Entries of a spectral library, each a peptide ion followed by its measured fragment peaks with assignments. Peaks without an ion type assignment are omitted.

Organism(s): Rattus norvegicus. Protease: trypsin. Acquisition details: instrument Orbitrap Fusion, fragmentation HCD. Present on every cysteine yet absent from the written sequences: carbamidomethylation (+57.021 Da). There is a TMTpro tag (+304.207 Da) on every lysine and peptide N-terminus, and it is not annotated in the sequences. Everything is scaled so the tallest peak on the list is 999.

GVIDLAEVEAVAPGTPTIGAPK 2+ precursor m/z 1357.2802
155.081 | 15 (internal PG); 181.097 | 21 (internal TP-H2O); 199.108 | 24 (internal TP); 201.087 | 14 (internal AE); 229.118 | 17 (internal ID); 238.119 | 21 (internal PGT-H2O); 256.129 | 44 (internal PGT); 300.155 | 24 (internal DLA); 305.214 | 84 (intact tag); 327.166 | 21 (internal APGT)
362.236 | 131 (b1); 369.213 | 16 (internal PTIG); 429.198 | 18 (internal DLAE); 433.309 | 92 (a2); 440.250 | 13 (internal PTIGA); 451.320 | 105 (y1); 454.229 | 15 (internal PGTPT); 461.304 | 242 (b2); 546.393 | 22 (a3); 548.372 | 999 (y2)
574.388 | 148 (b3); 619.410 | 101 (y3); 676.431 | 278 (y4); 689.415 | 420 (b4); 774.505 | 30 (a5); 789.515 | 52 (y5); 802.499 | 195 (b5); 845.540 | 14 (a6); 873.536 | 168 (b6); 974.584 | 28 (a7)
987.615 | 148 (y7); 1002.579 | 256 (b7); 1073.651 | 13 (a8); 1101.647 | 124 (b8); 1230.689 | 135 (b9); 1242.737 | 99 (y10); 1301.727 | 112 (b10); 1302.729 | 112 (b10 iso1); 1313.773 | 28 (y11); 1400.796 | 50 (b11)
1401.797 | 56 (b11 iso1); 1471.832 | 28 (b12); 1472.834 | 36 (b12 iso1)
Certainty: near certain, 99%